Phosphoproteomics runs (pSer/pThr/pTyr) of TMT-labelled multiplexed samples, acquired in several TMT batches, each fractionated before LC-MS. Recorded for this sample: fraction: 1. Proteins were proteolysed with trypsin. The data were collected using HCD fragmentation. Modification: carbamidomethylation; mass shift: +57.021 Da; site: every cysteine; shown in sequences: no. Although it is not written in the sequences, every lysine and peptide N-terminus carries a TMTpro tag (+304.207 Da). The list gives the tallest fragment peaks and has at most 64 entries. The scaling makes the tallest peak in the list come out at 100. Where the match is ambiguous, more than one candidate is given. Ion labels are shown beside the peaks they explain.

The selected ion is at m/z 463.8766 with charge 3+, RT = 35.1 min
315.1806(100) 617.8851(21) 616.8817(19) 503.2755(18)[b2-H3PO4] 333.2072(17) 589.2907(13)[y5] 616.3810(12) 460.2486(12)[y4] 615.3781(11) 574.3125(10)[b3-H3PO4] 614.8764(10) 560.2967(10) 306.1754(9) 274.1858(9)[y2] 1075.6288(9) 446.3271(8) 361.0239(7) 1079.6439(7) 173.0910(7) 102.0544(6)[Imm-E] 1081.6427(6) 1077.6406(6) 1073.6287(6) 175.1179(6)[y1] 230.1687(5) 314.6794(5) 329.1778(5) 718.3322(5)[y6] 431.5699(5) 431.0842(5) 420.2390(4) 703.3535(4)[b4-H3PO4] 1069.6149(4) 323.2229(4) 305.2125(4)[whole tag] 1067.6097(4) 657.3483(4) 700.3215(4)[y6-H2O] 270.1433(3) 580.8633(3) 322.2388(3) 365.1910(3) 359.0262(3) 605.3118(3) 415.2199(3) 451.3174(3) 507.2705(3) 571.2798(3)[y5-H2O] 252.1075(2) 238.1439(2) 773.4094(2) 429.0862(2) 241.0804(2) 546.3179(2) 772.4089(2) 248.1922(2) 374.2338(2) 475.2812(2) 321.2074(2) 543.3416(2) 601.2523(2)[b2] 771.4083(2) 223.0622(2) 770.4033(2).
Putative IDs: {"S(+79.97)EAEEGEVR": "near certain"}
Precursor mass error: -4.7 ppm | Backbone bonds with an ion: 6 of 8 | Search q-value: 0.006 | Order not fixed by the main ion series: S1-E2, G6-E7